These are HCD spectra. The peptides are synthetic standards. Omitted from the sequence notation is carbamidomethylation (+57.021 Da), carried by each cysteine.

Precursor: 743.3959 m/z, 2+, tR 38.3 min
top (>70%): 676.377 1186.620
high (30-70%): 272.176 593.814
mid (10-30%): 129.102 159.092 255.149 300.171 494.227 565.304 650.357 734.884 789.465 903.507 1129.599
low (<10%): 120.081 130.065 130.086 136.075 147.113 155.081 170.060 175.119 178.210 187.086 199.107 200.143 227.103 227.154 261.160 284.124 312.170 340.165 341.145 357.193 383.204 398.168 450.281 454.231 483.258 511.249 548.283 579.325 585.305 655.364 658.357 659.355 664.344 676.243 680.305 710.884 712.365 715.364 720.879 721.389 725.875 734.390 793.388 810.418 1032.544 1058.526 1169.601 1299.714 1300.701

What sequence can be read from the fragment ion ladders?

With m/z 743.3959 and charge 2+, the precursor has a neutral mass of 1484.777 Da.

y ions: C-terminus first, starting mass water plus a proton (19.018):
y1 147.113: +128.095 = K
y3 450.281: +303.168 = maybe F + R; order not shown
y4 579.325: +129.044 = E
y5 676.377: +97.052 = P
y6 789.465: +113.088 = L/I
y7 903.507: +114.042 = N
y8 1032.544: +129.037 = E
y9 1129.599: +97.055 = P
y10 1186.620: +57.021 = G
y11 1299.714: +113.094 = L/I
Remainder from the last y ion to MH+: 186.07 = W

b ions: N-terminus first, starting mass one proton (1.007):
b2 300.171: +299.164 = maybe L/I + W; order not shown
b3 357.193: +57.022 = G
b? 810.418: +453.225 = an unresolved gap

Putting the steps together: WLGPENLPE[gap 303.168]K. This is not a full sequence. I and L are not distinguished.

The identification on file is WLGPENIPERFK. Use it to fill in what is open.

303.168 = RF (calculated 303.170)
The peptide's calculated mass is 1484.778 Da.

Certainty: secure
Peak identities:
120.081: immonium F
129.102: y_1-18
130.086: y_1-17
147.113: y_1
155.081: int GP
159.092: immonium W
199.107: int PE-28
227.103: int PE
272.176: a_2
284.124: int GPE
300.171: b_2
341.145: int PEN
357.193: b_3
383.204: int PER
398.168: int GPEN
450.281: y_3
454.231: int PENI
565.304: y_9^2
579.325: y_4
585.305: y_10-17^2
593.814: y_10^2
650.357: y_11^2
659.355: y_5-17
676.377: y_5
680.305: b_6-17
734.390: prec-18^2
734.884: prec-17^2
789.465: y_6
793.388: b_7-17
810.418: b_7
903.507: y_7
1032.544: y_8
1129.599: y_9
1169.601: y_10-17
1186.620: y_10
1299.714: y_11